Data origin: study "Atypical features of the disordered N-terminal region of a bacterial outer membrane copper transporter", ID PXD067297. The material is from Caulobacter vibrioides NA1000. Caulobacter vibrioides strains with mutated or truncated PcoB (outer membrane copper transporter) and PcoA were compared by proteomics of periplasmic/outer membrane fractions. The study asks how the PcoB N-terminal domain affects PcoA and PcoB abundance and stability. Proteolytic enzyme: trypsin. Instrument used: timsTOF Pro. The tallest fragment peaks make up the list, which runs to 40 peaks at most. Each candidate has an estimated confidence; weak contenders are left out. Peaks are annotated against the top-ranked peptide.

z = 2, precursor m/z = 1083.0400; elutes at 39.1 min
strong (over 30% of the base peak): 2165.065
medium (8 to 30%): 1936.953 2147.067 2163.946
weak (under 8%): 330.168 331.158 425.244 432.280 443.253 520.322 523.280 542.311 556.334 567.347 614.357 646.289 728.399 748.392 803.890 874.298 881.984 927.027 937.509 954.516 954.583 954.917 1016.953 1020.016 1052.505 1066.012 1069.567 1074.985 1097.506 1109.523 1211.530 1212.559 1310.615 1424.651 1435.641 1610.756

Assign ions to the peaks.
330.168 (b3+); 425.244 (b4-H2O+); 432.280 (y4+); 443.253 (b4+); 556.334 (b5+); 748.392 (y8+); 937.509 (b9-NH3+); 954.516 (b9+); 1097.506 (y11+); 1211.530 (y12+); 1310.615 (y13+); 1424.651 (y14+); 1936.953 (y19+); 2165.065 (prec+)

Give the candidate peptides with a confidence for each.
{"EVTLLGQNVNAYDGDGSTLAK": 0.99}

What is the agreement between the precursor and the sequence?
The calculated m/z equals 1083.0397; accordingly, the error equals +0.3 ppm.

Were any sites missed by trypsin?
There are none.

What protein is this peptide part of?
tRNA-2-methylthio-N(6)-dimethylallyladenosine synthase (miaB, A0A0H3C5U7), residues 203 to 223.

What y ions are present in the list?
y4, y8, y11, y12, y13, y14 and y19.